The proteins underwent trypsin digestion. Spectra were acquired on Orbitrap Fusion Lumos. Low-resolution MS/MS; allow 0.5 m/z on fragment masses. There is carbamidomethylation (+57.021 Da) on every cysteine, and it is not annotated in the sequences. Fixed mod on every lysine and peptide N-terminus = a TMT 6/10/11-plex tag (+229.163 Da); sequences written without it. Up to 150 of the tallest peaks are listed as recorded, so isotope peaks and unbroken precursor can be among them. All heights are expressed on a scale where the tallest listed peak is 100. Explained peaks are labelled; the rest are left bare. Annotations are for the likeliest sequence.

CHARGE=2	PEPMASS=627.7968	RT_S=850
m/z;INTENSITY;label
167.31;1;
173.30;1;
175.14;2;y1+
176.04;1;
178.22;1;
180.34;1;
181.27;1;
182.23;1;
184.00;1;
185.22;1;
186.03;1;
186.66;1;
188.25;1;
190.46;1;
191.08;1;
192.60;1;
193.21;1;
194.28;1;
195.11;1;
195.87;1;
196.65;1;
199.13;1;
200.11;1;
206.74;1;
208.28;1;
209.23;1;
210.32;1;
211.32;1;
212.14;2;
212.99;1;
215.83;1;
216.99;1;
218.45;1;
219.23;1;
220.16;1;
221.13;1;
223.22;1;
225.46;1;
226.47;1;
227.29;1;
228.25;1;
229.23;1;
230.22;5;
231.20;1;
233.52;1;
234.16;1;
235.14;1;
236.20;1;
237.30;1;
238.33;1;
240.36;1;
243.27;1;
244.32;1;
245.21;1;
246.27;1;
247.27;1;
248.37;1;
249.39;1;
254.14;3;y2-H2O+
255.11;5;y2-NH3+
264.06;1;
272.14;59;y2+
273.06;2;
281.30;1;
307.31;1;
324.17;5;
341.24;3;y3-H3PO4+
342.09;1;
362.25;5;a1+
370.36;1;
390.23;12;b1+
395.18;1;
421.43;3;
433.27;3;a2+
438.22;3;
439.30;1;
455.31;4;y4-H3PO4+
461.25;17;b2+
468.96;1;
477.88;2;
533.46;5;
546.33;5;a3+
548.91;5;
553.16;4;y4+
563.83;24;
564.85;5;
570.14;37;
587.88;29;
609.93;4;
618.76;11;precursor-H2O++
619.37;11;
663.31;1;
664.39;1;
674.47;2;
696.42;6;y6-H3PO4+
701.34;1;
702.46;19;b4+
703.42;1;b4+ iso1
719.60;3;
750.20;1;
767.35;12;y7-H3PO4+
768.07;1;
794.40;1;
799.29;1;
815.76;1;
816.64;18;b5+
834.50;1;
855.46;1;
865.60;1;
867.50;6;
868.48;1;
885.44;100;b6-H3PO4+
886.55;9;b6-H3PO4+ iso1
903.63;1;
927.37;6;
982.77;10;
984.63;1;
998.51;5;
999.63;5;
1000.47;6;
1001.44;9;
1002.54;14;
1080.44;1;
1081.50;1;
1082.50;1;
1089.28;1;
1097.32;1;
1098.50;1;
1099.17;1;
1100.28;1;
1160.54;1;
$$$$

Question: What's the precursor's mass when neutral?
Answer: Using (m/z − 1.00728) × 2, the mass is 1253.579 Da.

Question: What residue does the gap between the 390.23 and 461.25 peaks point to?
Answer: Measured gap 71.02 versus residue mass 71.04: a match to alanine (A).

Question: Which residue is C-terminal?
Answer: R, that is, arginine.

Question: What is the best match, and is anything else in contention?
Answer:
- CALQNS[Phospho]PR: 99%

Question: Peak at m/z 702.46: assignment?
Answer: The ion b4+ gives the peak at m/z 702.46; it corresponds to the first 4 residues (CALQ), charge 1+.

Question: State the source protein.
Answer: Terminal uridylyltransferase 4 (TUT4, Q5TAX3), residues 204 to 211.